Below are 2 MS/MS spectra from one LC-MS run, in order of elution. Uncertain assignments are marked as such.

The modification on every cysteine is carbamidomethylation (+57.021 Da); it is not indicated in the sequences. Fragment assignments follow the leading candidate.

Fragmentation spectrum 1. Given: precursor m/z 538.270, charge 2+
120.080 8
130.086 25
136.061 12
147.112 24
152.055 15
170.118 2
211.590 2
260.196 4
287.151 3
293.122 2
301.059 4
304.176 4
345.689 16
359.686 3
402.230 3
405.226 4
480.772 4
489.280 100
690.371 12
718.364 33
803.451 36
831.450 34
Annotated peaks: 147.112 [y1], 260.196 [y2], 304.176 [b2], 405.226 [b3], 130.086 [y1-NH3], 287.151 [b2-NH3], 718.364 [b6-H3PO4], 359.686 [b6-H3PO4++], 831.450 [b7-H3PO4], 489.280 [parent-H3PO4++], 120.080 [imm F]
Top hit: FRTPS(ph)FLK
Chance of being right: 0.70
Alternatives: FRT(ph)PSFLK 0.10; something else 0.20
These differ only in where the modification sits.

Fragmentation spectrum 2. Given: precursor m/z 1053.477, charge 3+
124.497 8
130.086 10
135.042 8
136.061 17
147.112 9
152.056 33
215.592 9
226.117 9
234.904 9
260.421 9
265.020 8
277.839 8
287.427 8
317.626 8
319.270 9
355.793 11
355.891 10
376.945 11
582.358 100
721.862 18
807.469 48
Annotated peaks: none made
Top hit: unassigned

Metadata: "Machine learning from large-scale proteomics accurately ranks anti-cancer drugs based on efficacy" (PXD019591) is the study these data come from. The sample was prepared from Homo sapiens. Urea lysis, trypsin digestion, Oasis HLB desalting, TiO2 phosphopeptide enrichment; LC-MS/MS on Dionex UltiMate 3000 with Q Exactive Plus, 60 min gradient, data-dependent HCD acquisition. Sample conditions: material: cancer cell line. Enzyme: trypsin. Acquisition was done on Q Exactive Plus.